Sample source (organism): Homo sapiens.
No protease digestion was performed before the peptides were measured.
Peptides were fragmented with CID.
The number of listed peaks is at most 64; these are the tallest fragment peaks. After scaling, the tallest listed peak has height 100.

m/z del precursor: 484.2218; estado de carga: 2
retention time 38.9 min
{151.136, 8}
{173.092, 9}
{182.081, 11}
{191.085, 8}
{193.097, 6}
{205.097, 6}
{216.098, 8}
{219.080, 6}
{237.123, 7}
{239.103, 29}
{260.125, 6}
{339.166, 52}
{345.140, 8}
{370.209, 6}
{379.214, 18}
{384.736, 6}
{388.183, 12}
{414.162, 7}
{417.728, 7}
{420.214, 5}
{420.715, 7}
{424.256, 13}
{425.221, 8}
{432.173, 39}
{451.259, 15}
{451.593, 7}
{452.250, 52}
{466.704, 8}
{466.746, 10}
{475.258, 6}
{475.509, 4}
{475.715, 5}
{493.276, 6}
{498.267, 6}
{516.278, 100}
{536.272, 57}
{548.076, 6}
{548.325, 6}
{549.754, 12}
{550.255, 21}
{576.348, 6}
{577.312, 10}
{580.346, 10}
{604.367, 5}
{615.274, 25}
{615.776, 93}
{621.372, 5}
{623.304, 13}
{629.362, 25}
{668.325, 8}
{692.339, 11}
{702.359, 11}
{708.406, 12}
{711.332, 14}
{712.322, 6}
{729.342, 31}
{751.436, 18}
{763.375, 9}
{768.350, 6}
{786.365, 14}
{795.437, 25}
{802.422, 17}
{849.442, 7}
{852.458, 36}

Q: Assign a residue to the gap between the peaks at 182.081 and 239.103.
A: Gap: 57.022 | Match: glycine (G) | Residue mass: 57.021

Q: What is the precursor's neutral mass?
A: It is 966.429 Da, since (m/z − 1.00728) × 2 gives that value.

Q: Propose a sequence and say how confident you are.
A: SEQSPSIGY
Estimated confidence: 0.99

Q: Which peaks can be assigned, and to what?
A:
182.081: y1+
239.103: y2+
345.140: b3+
414.162: b4-H2O+
432.173: b4+
536.272: y5+
623.304: y6+
711.332: b7-H2O+
712.322: b7-NH3+
729.342: b7+
768.350: b8-H2O+
786.365: b8+

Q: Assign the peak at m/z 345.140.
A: mz=345.140; ion=b3+; description=the first 3 residues (SEQ), charge 1+

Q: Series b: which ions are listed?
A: b3, b4, b7 and b8.

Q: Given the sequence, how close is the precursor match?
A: Calculated m/z 484.2220 implies an error of -0.4 ppm.

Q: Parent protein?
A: Endoribonuclease Dicer (DICER1, Q9UPY3), residues 1277 to 1285.